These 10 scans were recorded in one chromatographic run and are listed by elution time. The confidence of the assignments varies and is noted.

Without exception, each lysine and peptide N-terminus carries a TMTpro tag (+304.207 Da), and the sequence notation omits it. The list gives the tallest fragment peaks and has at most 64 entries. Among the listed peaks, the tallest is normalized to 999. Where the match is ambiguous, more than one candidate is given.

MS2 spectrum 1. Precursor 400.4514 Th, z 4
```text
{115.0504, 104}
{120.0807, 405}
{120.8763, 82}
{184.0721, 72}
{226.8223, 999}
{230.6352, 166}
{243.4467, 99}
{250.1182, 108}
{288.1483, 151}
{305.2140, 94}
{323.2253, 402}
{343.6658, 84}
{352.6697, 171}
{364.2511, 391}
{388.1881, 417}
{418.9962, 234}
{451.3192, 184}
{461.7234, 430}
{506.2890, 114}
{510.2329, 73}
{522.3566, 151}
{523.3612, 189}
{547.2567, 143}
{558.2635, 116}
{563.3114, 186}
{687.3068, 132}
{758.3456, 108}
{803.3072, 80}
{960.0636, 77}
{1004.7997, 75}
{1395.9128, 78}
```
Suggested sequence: GGSGNFAEDRER
Confidence: 0.99
Close rivals: n/a
Formula: C59[13C]7H104N20[15N]2O24 | Mass error: -0.3 ppm | Bonds covered: 7 of 11
Peaks accounted for:
120.0807: imm. F
230.6352: y3^2+
288.1483: y4^2+
305.2140: whole tag
343.6658: y5-18^2+
352.6697: y5^2+
388.1881: y6^2+
461.7234: y7^2+
506.2890: b3
510.2329: y8-17^2+
547.2567: y9^2+
558.2635: y4-17
563.3114: b4
687.3068: y5-17
758.3456: y6-17

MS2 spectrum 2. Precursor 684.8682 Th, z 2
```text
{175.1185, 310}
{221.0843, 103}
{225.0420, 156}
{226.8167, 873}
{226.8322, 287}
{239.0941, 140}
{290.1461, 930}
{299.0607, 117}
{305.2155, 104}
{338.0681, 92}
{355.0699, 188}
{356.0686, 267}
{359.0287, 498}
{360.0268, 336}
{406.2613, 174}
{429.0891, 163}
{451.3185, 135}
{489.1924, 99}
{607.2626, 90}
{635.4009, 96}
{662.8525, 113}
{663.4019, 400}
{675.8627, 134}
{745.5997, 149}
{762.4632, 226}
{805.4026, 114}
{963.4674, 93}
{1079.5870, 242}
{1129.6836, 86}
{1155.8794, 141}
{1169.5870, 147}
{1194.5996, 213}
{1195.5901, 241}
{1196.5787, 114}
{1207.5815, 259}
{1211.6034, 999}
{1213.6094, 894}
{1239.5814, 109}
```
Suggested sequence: TGTVVTTDDR
Confidence: 0.99
Close rivals: n/a
Formula: C50[13C]7H98N14[15N]2O22 | Mass error: +0.1 ppm | Bonds covered: 6 of 9
Peaks accounted for:
175.1185: y1
290.1461: y2
305.2155: whole tag
406.2613: b1
489.1924: y4-17
607.2626: y5
635.4009: a4
663.4019: b4
675.8627: precursor-18^2+
762.4632: b5
805.4026: y7
963.4674: y9
1079.5870: b8
1194.5996: b9

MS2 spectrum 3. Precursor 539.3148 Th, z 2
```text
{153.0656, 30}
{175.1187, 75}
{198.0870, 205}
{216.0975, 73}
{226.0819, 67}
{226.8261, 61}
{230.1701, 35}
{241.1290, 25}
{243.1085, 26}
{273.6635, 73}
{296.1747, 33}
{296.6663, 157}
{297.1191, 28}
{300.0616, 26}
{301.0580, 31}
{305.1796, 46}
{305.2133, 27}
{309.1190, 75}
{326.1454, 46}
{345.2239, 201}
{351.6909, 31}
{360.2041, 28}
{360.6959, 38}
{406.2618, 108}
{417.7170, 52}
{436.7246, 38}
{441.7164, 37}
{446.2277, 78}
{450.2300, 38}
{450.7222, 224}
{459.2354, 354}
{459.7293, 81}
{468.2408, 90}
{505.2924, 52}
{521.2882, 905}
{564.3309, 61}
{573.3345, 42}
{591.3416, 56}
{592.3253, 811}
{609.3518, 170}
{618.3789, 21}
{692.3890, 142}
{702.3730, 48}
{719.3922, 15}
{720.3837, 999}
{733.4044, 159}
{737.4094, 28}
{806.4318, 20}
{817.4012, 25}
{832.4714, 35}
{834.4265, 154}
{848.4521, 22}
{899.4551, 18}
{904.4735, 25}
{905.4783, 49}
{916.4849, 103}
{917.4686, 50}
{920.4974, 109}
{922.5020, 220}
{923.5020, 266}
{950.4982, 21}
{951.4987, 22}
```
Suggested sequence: AEIDVAR
Confidence: 0.90
Close rivals: n/a
Formula: C40[13C]7H81N11[15N]2O15 | Mass error: -0.0 ppm | Bonds covered: 6 of 6
Peaks accounted for:
175.1187: y1
305.2133: whole tag
345.2239: y3
351.6909: y6^2+
505.2924: b2
573.3345: y5
618.3789: b3
702.3730: y6
733.4044: b4
832.4714: b5

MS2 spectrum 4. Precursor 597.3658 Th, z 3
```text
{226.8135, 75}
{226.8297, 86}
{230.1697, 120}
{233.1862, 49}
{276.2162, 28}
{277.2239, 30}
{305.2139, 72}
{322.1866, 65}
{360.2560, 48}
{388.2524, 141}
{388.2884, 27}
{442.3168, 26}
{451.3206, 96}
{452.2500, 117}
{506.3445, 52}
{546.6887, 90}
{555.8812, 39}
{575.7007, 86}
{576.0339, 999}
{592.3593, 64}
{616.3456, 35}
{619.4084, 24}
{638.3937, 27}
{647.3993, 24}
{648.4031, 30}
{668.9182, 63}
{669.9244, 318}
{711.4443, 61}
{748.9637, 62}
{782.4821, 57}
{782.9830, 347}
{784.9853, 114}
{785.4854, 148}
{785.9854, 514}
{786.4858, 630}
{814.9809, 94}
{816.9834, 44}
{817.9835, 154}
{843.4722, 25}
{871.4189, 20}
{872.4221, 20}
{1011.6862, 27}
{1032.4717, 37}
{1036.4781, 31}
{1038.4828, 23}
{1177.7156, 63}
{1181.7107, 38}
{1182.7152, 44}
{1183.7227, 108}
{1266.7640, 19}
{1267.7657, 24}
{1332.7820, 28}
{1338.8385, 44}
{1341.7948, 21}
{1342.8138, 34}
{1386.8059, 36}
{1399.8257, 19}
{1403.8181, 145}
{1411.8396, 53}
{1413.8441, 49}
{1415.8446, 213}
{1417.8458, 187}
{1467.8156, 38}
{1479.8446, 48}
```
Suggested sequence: M[Oxidation]PMVQKK
Confidence: 0.90
Close rivals: n/a
Formula: C61[13C]21H143N13[15N]6O19S2 | Mass error: -1.1 ppm | Bonds covered: 5 of 6
Peaks accounted for:
305.2139: whole tag
442.3168: y2^2+
451.3206: y1
452.2500: b1
506.3445: y3^2+
555.8812: y4^2+
576.0339: precursor-64^3+
616.3456: b3-64
669.9244: y6^2+
843.4722: b5-64
1011.6862: y3
1338.8385: y6

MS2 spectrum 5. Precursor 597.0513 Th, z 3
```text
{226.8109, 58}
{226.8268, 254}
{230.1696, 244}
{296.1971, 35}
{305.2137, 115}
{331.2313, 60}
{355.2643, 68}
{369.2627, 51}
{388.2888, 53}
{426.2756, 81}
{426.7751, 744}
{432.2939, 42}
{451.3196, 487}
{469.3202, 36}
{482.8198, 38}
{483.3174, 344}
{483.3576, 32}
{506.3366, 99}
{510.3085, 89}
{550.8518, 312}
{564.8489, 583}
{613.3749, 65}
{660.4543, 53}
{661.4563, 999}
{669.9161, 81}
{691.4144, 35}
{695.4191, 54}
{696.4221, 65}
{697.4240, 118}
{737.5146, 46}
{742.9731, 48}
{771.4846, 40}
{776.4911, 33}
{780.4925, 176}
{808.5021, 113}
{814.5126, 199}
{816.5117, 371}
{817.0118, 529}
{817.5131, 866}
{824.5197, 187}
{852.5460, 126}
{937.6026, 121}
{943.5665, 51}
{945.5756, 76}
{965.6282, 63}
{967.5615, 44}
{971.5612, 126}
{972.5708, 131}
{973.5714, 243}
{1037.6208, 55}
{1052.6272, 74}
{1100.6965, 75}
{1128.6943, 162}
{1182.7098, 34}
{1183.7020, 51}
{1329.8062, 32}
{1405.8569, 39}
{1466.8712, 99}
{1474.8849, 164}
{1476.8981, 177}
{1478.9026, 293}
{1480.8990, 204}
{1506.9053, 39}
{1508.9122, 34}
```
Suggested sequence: KDLYPIK
Confidence: 0.99
Close rivals: n/a
Formula: C66[13C]21H144N12[15N]6O20 | Mass error: -0.6 ppm | Bonds covered: 6 of 6
Peaks accounted for:
305.2137: whole tag
331.2313: y3^2+
369.2627: b1^2+
426.7751: b2^2+
451.3196: y1
483.3174: b3^2+
564.8489: b4^2+
613.3749: b5^2+
661.4563: y3
669.9161: b6^2+
737.5146: b1
824.5197: y4
852.5460: b2
937.6026: y5
965.6282: b3
1052.6272: y6
1100.6965: a4
1128.6943: b4

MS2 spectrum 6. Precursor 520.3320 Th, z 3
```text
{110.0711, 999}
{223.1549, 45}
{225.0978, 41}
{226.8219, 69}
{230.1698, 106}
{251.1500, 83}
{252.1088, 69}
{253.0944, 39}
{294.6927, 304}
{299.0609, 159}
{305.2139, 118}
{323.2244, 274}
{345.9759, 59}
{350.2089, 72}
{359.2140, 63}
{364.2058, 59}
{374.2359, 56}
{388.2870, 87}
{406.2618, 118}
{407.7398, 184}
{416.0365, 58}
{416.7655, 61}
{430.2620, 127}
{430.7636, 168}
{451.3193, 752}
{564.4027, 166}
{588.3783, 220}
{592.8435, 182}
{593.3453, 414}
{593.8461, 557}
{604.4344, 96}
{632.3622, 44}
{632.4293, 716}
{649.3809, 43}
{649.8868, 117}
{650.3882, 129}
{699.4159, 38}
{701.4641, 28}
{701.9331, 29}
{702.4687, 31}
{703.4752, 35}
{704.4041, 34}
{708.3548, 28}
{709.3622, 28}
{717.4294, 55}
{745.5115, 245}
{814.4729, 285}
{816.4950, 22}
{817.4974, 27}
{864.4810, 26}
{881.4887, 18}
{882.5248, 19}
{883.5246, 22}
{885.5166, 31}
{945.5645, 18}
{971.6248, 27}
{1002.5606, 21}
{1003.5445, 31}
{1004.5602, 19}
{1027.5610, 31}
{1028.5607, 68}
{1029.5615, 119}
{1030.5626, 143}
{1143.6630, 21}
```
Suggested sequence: TLLIPEHK
Confidence: 0.99
Close rivals: n/a
Formula: C60[13C]14H125N13[15N]4O18 | Mass error: +0.1 ppm | Bonds covered: 6 of 7
Peaks accounted for:
110.0711: imm. H
294.6927: y2^2+
305.2139: whole tag
350.2089: y3-18^2+
359.2140: y3^2+
406.2618: b1
407.7398: y4^2+
451.3193: y1
588.3783: y2
604.4344: a3
632.4293: b3
699.4159: y3-18
745.5115: b4
814.4729: y4

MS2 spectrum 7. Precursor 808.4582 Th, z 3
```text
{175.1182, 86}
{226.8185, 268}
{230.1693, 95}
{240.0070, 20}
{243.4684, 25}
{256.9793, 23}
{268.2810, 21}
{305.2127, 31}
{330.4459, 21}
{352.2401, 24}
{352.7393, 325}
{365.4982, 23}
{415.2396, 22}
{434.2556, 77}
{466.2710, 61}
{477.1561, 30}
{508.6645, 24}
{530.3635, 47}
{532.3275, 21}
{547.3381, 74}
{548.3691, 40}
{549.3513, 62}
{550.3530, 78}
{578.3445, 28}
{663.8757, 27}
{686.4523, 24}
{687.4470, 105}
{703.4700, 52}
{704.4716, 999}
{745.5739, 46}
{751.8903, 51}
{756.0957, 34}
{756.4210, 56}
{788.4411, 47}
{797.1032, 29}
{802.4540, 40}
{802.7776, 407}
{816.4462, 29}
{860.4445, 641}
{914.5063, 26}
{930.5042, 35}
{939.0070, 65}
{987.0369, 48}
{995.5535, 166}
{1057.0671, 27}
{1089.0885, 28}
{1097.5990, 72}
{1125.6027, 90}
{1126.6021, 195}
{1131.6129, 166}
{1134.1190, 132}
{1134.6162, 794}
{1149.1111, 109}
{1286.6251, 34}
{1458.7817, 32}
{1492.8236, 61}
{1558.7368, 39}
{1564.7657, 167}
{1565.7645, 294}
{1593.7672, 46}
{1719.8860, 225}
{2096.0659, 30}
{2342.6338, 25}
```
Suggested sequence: EIPMRPGQLFMDPKR
Confidence: 0.90
Close rivals: n/a
Formula: C96[13C]14H181N25[15N]4O27S2 | Mass error: +2.2 ppm | Bonds covered: 6 of 14
Peaks accounted for:
175.1182: y1
305.2127: whole tag
352.7393: y3^2+
434.2556: b1
466.2710: b5^2+
530.3635: int. PK
547.3381: b2
663.8757: b9^2+
687.4470: y3-17
704.4716: y3
802.4540: precursor-18^3+
802.7776: precursor-17^3+
816.4462: y11-17^2+
860.4445: b12^2+
914.5063: b5-17
930.5042: y13-17^2+
939.0070: y13^2+
987.0369: y14-17^2+
995.5535: y14^2+
1097.5990: y6
1492.8236: y10
1719.8860: b12

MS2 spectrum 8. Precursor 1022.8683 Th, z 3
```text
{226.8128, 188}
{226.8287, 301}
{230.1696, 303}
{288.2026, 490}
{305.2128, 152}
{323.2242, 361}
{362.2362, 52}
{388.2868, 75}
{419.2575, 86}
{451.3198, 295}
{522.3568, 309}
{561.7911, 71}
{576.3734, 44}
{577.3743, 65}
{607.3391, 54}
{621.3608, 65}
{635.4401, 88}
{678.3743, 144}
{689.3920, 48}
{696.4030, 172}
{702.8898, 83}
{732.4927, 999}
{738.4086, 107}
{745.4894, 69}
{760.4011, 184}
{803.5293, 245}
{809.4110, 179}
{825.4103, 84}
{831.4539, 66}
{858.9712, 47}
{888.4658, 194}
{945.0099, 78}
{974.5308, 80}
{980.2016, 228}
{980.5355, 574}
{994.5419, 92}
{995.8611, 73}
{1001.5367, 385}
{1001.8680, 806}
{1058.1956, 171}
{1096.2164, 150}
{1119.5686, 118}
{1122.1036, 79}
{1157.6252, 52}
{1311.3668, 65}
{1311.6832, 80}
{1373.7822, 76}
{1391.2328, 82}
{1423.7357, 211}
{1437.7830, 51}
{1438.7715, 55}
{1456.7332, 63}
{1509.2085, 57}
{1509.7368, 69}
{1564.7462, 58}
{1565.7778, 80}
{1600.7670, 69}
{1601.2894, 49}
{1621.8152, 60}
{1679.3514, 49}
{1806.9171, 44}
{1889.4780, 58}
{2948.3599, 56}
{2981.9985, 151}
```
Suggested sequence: NSTAM[Oxidation]LTTFNEVNMKPIM[Oxidation]DLR
Confidence: 0.80
Close rivals: NSTAMLTTFNEVNM[Oxidation]KPIM[Oxidation]DLR 0.05
These differ only in where the modification sits.
Peaks accounted for for the first candidate:
288.2026: y2
305.2128: whole tag
419.2575: b1
607.3391: b3
678.3743: b4
696.4030: y6-64
760.4011: y6
825.4103: b5
1001.5367: precursor-64^3+
1001.8680: precursor-64^3+ isotope
1373.7822: y9-64
1437.7830: y9

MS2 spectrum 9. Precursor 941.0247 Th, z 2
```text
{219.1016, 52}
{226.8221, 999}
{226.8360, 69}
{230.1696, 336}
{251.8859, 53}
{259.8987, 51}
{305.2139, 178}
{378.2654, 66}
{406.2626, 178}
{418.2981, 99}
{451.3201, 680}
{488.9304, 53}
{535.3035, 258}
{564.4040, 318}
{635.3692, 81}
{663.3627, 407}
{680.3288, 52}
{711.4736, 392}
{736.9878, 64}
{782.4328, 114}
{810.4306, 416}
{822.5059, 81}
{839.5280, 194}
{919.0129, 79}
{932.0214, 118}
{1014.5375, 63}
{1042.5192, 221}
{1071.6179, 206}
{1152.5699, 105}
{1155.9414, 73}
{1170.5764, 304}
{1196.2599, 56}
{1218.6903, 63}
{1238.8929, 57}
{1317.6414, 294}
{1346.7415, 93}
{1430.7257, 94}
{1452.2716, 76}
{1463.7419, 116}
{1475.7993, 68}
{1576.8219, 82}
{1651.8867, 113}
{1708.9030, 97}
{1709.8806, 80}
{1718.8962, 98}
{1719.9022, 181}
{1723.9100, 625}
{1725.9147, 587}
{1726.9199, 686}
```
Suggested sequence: TEQFMTQFLK
Confidence: 0.99
Close rivals: n/a
Formula: C74[13C]14H139N15[15N]4O23S | Mass error: -0.8 ppm | Bonds covered: 8 of 9
Peaks accounted for:
305.2139: whole tag
378.2654: a1
406.2626: b1
451.3201: y1
535.3035: b2
564.4040: y2
635.3692: a3
663.3627: b3
711.4736: y3
782.4328: a4
810.4306: b4
822.5059: y4-17
839.5280: y4
932.0214: precursor-18^2+
1042.5192: b6
1071.6179: y6
1152.5699: b7-18
1170.5764: b7
1218.6903: y7
1317.6414: b8
1346.7415: y8
1430.7257: b9
1475.7993: y9

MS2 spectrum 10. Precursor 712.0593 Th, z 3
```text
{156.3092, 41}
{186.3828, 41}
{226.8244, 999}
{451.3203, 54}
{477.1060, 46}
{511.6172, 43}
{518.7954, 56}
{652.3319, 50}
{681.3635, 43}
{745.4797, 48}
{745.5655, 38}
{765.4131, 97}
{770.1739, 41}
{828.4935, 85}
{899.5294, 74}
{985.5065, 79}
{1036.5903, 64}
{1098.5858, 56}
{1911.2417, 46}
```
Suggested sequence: SEMIYGIHAVQALLER
Confidence: 0.90
Close rivals: n/a
Formula: C89[13C]7H157N23[15N]2O27S | Mass error: -0.8 ppm | Bonds covered: 6 of 15
Peaks accounted for:
518.7954: y9^2+
652.3319: b3
765.4131: b4
828.4935: y7
899.5294: y8
985.5065: b6
1036.5903: y9
1098.5858: b7

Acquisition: Digestion enzyme: trypsin. The instrument used was Orbitrap Fusion Lumos.